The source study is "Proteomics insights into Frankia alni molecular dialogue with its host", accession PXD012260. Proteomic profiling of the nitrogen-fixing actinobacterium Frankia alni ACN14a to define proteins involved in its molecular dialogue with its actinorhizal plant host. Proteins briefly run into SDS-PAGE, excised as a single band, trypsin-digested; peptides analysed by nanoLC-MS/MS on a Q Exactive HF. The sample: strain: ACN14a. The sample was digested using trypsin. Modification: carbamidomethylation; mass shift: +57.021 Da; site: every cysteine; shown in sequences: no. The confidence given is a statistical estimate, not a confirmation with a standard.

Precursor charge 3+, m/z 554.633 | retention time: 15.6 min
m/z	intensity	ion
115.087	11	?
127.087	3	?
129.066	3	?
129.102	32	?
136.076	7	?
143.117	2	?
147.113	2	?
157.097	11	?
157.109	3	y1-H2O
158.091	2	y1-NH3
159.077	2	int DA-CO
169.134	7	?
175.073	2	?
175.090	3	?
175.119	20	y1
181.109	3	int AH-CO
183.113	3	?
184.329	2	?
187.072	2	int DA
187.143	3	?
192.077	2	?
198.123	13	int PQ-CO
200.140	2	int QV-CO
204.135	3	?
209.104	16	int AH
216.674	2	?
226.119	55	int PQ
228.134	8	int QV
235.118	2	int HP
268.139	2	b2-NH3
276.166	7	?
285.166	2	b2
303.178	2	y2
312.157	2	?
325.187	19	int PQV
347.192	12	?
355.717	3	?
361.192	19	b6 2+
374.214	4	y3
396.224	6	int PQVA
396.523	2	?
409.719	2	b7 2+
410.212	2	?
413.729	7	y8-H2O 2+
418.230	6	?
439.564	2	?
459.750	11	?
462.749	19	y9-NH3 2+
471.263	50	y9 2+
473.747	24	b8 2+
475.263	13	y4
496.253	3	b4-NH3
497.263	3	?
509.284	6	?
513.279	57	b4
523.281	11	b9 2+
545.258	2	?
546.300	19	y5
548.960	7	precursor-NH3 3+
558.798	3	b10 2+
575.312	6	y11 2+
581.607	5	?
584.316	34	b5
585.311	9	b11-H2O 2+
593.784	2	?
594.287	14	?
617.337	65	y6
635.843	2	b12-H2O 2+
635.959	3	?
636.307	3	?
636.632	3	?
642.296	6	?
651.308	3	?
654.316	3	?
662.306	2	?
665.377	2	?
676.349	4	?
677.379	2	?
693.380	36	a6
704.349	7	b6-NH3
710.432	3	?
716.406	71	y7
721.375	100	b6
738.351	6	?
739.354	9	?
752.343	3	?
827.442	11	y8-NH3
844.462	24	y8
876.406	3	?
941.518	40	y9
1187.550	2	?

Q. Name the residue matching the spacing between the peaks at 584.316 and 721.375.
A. The two peaks differ by 137.059; this matches histidine (H), residue mass 137.059.

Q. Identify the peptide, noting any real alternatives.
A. RQLDAHPQVAATAQR (prob. 99%)

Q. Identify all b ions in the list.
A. b2, b4, b5, b6, b7, b8, b9 and b10.